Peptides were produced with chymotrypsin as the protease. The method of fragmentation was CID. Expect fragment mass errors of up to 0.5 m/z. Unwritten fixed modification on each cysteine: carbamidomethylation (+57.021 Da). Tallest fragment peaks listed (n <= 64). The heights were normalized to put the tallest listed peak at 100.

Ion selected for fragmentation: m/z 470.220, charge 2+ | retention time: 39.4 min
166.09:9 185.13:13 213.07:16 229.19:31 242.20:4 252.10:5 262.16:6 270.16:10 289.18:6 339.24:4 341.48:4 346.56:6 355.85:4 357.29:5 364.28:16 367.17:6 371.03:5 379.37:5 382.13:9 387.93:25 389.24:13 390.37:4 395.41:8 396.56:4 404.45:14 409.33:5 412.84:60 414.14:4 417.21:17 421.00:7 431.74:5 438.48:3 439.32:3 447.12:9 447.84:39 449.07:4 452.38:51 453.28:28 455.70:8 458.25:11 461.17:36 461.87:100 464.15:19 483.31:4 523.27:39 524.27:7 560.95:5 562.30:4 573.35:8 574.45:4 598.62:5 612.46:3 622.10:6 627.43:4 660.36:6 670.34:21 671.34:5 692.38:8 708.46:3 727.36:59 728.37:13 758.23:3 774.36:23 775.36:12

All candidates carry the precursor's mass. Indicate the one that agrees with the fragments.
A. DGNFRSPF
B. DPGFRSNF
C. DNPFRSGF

Best fit: B
Counting the matched b and y ions gives 5 for A, 15 for B and 5 for C.

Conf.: very strong, 99%
Fragment annotation: y7++ at 412.84, y6 at 727.36, y4 at 523.27, parent-H2O++ at 461.17, b7++ at 387.93, b7 at 774.36, y5 at 670.34, b4 at 417.21, b2 at 213.07, y6++ at 364.28, a2 at 185.13, y6 M+1 at 728.37, a4 at 389.24, b7 M+1 at 775.36, b3 at 270.16, y1 at 166.09, b5 at 573.35, y4 M+1 at 524.27, b6 at 660.36, y3 at 367.17, b3-H2O at 252.10, y5 M+1 at 671.34, a3 at 242.20, b5 M+1 at 574.45